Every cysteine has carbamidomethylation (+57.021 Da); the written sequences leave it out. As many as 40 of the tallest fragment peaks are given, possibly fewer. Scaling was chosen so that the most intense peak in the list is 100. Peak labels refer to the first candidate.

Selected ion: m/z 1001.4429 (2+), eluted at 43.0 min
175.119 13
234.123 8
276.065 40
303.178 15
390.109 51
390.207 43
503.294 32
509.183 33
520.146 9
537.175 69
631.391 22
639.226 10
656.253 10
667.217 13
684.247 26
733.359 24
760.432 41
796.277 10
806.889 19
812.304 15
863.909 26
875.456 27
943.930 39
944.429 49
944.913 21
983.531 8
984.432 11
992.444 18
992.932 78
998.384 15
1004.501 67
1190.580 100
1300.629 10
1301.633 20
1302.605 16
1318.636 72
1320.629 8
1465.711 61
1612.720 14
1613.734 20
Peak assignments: 175.119 = y1, 303.178 = y3, 390.207 = y4, 503.294 = y5, 631.391 = y6, 760.432 = y7, 875.456 = y8, 1004.501 = y9, 1190.580 = y10, 1318.636 = y11, 1465.711 = y12, 733.359 = y12^2, 806.889 = y13^2, 863.909 = y14^2, 943.930 = y15^2, 276.065 = b2, 390.109 = b3, 537.175 = b4, 684.247 = b5, 812.304 = b6, 998.384 = b7, 1300.629 = y11-H2O, 520.146 = b4-NH3, 667.217 = b5-NH3, 509.183 = a4, 656.253 = a5, 992.444 = prec-H2O^2, 992.932 = prec-NH3^2, 944.429 = y15^2+i
Best candidate: DCNFFQWEDEKLSGAR - 99%
Formula: C87H124N24O29S; Monoisotopic mass: 2000.8687 Da; Share of listed intensity explained: 88%; Bond coverage: 14 of 15; Precursor neutral mass: 2000.871 Da; Order not fixed by the main ion series: G14-A15

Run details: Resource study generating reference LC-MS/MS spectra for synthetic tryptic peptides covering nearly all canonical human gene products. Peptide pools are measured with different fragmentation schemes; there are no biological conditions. Acquired with HCD fragmentation. Source: synthetic peptides.